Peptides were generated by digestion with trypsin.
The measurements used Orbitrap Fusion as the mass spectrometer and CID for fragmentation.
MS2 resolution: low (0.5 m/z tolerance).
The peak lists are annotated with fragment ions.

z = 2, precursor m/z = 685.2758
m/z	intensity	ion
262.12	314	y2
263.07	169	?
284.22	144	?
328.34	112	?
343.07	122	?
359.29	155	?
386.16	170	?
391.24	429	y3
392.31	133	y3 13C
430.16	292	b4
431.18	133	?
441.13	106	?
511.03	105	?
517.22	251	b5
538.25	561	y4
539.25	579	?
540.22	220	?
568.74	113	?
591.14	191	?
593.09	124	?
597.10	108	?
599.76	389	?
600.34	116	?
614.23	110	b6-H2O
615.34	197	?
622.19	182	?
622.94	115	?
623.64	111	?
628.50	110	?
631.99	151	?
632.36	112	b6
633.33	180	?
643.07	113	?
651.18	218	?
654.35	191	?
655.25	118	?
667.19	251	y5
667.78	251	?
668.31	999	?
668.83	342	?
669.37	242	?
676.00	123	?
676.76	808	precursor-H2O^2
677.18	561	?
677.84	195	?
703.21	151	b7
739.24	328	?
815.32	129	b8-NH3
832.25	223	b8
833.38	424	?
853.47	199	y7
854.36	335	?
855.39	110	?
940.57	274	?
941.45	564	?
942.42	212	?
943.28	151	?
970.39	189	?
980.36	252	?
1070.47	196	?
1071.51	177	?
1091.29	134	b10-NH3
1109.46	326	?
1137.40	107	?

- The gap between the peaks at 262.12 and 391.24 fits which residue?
  The gap amounts to 129.12; the matching residue is glutamate (E) at residue mass 129.04.

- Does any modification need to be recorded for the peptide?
  Negative.

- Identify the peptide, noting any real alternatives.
  GDQESDAEFESR (prob. 0.99)

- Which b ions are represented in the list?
  b4, b5, b6, b7 and b8.